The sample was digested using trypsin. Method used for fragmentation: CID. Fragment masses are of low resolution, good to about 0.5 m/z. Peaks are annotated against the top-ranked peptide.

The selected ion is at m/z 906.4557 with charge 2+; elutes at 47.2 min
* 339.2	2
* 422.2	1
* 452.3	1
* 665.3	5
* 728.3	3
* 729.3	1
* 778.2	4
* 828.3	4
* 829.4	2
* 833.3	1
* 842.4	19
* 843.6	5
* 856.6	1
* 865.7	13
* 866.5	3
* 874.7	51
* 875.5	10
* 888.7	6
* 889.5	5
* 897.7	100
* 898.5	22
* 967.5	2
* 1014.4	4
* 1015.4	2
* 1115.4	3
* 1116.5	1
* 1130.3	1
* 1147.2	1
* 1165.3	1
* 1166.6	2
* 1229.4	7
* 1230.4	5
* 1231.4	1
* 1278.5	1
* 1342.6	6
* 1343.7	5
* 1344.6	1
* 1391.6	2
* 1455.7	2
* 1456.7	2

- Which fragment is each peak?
  339.2 [b3-H2O]; 422.2 [y3]; 665.3 [y6]; 728.3 [y12^2]; 778.2 [y13^2]; 828.3 [y7]; 829.4 [y7+i]; 842.4 [y14^2]; 897.7 [prec-H2O^2]; 1014.4 [y8]; 1015.4 [y8+i]; 1115.4 [y9]; 1116.5 [y9+i]; 1229.4 [y10]; 1230.4 [y10+i]; 1342.6 [y11]; 1343.7 [y11+i]

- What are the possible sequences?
  EQVIINTWYGGEM[+15.9949]KK, probability 0.99

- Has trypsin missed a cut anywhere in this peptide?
  Yes, 1; the enzyme did not cut after K14.

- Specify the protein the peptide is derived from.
  Phosphoenolpyruvate carboxykinase (ATP) (pckA, A0A1M6AEM9, Butyrivibrio fibrisolvens), residues 192 to 206; it is shared, with other genes numbering 2.

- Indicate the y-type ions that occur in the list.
  y3, y6, y7, y8, y9, y10, y11, y12, y13 and y14.

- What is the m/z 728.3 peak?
  Peak m/z 728.3 -> y12^2: the last 12 residues (IINTWYGGEMKK), charge 2+.